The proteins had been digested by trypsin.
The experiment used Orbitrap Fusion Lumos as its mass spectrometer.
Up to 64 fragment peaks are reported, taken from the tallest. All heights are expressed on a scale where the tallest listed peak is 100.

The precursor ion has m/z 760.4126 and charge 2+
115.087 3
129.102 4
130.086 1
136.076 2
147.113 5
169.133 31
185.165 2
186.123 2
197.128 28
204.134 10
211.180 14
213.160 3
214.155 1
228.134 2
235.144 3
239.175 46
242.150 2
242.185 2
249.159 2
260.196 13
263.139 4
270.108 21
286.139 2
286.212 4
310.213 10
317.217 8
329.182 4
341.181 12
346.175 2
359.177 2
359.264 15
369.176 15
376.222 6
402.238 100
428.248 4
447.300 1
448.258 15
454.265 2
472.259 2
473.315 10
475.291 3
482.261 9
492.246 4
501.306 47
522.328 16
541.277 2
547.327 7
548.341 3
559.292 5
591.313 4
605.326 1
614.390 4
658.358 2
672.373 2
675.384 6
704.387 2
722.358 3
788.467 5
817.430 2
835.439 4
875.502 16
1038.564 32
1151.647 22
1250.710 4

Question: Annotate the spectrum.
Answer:
| m/z | ion |
|---|---|
| 147.11 | y1 +K |
| 204.13 | y2 +G |
| 317.22 | y3 +L |
| 448.26 | y4 +M |
| 547.33 | y5 +V |
| 675.38 | y6 +Q |
| 788.47 | y7 +L |
| 875.50 | y8 +S |
| 1038.56 | y9 +Y |
| 1151.65 | y10 +I |
| 1250.71 | y11 +V |
| 270.11 | b3 +GDP |
| 369.18 | b4 +V |
| 482.26 | b5 +I |
| 129.10 | y1-H2O |
| 130.09 | y1-NH3 |
| 186.12 | y2-H2O |
| 658.36 | y6-NH3 |
| 341.18 | a4 |
| 454.27 | a5 |
| 310.21 | internal-PVI |
| 329.18 | internal-SLQ |
| 359.18 | internal-QVM |
| 376.22 | internal-VIY |
| 428.25 | internal-SLQV |
| 472.26 | internal-LQVM |
| 492.25 | internal-YSLQ |
| 136.08 | imm(Y) |

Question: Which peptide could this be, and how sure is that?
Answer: GDPVIYSLQVMLGK
ID confidence: 99%
Could also be: n/a

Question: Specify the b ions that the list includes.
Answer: b3, b4 and b5.

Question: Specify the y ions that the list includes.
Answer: y1, y2, y3, y4, y5, y6, y7, y8, y9, y10 and y11.

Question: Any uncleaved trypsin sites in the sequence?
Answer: Zero missed sites.